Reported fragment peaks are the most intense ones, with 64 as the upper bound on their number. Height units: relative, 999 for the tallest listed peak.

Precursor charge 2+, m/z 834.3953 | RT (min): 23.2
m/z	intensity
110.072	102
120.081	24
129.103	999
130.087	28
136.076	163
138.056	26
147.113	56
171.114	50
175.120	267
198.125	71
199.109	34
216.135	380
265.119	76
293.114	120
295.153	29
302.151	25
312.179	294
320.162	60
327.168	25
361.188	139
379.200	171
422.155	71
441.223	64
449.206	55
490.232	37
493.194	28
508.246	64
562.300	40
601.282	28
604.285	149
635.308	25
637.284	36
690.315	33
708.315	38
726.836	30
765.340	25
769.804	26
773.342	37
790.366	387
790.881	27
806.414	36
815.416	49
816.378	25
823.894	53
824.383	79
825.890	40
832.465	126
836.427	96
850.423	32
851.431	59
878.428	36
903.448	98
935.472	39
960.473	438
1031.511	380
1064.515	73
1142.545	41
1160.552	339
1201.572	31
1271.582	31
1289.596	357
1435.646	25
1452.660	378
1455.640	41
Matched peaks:
y1+: 175.12
y2+: 312.18
y3+: 441.22
y4+: 604.29
y5+: 790.37
y6+: 903.45
y7+: 960.47
y8+: 1031.51
y9+: 1160.55
y10+: 1289.60
y11+: 1452.66
y11++: 726.84
y12++: 790.88
b2+: 216.14
b3+: 379.20
b4+: 508.25
b5+: 637.28
b6+: 708.32
b7+: 765.34
b8+: 878.43
b9+: 1064.52
y2-NH3+: 295.15
y5-NH3+: 773.34
y9-H2O+: 1142.55
y10-H2O+: 1271.58
y11-NH3+: 1435.65
b2-H2O+: 198.13
b2-NH3+: 199.11
b3-H2O+: 361.19
b4-H2O+: 490.23
b6-H2O+: 690.32
parent-NH3++: 825.89
internal GI: 171.11
internal YE-CO: 265.12
internal YE: 293.11
internal YEE: 422.16
internal YEEA: 493.19
H immonium: 110.07
Y immonium: 136.08
Peptide: SKYEEAGIWYEHR
Probability correct: 0.99
Alternatives: nothing close
Modified residues: none
Calculated monoisotopic mass: 1666.7740 Da
Mass error: +1.2 ppm
Matched intensity: 71%
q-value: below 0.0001
Observed mass: 1666.776 Da

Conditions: The proteins underwent trypsin digestion. Which fragmentation method? HCD.